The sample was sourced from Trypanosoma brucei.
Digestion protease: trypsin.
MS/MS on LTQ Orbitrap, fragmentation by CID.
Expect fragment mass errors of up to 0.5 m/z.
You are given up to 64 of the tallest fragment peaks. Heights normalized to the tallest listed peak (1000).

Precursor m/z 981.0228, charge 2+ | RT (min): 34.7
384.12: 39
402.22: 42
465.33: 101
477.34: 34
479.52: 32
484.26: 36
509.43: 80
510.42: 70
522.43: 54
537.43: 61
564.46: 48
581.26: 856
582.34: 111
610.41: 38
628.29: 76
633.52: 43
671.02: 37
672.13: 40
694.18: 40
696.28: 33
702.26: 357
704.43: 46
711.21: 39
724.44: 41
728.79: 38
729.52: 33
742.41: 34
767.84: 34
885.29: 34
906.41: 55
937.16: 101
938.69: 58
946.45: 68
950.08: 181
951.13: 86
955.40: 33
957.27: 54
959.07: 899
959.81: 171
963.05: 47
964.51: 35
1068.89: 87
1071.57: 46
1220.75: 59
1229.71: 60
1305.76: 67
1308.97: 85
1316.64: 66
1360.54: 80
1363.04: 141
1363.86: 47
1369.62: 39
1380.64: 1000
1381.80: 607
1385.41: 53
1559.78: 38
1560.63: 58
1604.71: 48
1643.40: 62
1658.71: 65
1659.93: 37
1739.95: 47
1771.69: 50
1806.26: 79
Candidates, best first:
#1 TIAASDPTNLTLLPEQVR plus a sodium ion in place of a proton (+21.982 Da), site not determined	0.25
Interpreted peaks: 384.12 = y3-H2O | 402.22 = y3 | 581.26 = b6 | 582.34 = b6 isotope | 610.41 = y5-H2O | 628.29 = y5 | 724.44 = y6-NH3 | 955.40 = y8 | 1068.89 = y9 | 1220.75 = b12 | 1305.76 = a13 | 1316.64 = b13-NH3 | 1380.64 = y12 | 1381.80 = y12 isotope | 1559.78 = b15 | 1604.71 = y14